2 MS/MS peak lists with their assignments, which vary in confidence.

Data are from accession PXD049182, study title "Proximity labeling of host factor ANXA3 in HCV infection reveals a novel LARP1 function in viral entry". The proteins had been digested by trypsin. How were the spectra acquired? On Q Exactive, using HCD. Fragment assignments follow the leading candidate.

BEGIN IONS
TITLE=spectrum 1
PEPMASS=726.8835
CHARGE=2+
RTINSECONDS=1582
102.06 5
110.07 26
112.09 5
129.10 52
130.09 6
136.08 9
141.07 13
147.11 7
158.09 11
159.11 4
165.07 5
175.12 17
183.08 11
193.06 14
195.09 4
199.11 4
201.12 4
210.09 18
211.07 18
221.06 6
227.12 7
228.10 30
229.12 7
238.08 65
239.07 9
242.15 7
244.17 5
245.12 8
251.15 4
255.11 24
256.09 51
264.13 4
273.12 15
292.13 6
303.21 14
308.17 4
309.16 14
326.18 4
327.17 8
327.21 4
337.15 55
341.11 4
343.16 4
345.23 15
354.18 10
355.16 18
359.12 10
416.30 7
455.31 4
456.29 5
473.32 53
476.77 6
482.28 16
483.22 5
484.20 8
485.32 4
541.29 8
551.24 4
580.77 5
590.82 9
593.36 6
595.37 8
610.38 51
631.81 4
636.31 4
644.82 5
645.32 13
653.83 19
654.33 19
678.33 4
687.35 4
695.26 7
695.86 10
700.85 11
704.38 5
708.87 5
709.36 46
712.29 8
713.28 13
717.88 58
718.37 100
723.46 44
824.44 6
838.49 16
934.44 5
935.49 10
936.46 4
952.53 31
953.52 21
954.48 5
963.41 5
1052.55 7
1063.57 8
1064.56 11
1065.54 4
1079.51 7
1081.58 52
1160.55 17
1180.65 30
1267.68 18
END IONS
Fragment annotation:
ion	m/z
y1 +K	147.11
y2 +R	303.21
y3 +L	416.30
y4 +G	473.32
y5 +H	610.38
y6 +I	723.46
y7 +D	838.49
y8 +N	952.53
y8++	476.77
y9 +E	1081.58
y9++	541.29
y10 +V	1180.65
y10++	590.82
y11 +S	1267.68
b2 +[+57.0215]-QS	273.12
b11++	653.83
y1-H2O	129.10
y1-NH3	130.09
y4-H2O	455.31
y4-NH3	456.29
y5-NH3	593.36
y9-H2O	1063.57
y9-NH3	1064.56
b2-H2O	255.11
b2-NH3	256.09
b3-H2O	354.18
b3-NH3	355.16
b4-H2O	483.22
b4-NH3	484.20
b6-H2O	712.29
b6-NH3	713.28
b8-NH3	963.41
b11-H2O++	644.82
b11-NH3++	645.32
a1	158.09
a2	245.12
precursor-H2O++	717.88
precursor-NH3++	718.37
internal HG	195.09
internal VE-CO	201.12
internal VE	229.12
internal IH	251.15
internal IHG	308.17
internal GLR	327.21
internal END-H2O	341.11
internal VEN	343.16
internal END	359.12
imm E	102.06
imm H	110.07
imm R-NH3	112.09
Best candidate: [+57.0215]-QSVENDIHGLRK - possible, 55%

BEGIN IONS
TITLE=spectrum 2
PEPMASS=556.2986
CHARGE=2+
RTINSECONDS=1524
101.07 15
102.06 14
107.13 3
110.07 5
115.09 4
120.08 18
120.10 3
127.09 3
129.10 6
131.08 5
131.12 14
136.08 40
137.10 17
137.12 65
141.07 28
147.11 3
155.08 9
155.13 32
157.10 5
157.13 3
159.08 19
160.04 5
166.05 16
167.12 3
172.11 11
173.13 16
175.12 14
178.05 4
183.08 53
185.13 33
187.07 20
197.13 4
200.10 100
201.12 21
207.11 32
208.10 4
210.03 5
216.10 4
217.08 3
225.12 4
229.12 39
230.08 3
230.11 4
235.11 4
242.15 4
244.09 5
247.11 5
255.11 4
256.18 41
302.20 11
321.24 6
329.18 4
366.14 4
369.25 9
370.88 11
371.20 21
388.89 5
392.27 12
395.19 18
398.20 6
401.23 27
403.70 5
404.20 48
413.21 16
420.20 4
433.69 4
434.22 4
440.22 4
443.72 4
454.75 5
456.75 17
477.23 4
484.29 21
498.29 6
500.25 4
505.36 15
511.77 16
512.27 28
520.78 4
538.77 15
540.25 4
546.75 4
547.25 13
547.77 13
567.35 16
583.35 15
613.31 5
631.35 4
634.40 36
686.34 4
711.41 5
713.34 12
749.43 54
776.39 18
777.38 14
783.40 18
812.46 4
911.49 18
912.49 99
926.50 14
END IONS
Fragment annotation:
ion	m/z
y1 +K[+8.0142]	155.13
y2 +R[+10.0083]	321.24
y3 +A	392.27
y4 +L	505.36
y5 +E	634.40
y6 +D	749.43
y7 +Y	912.49
y7++	456.75
y8++ +Q	520.78
b2 +AQ	200.10
y1-H2O	137.12
y8-H2O++	511.77
y8-NH3++	512.27
b2-NH3	183.08
a2	172.11
imm Q	101.07
imm E	102.06
imm Y	136.08
Best candidate: AQYDELAR[+10.0083]K[+8.0142] - confident, 99%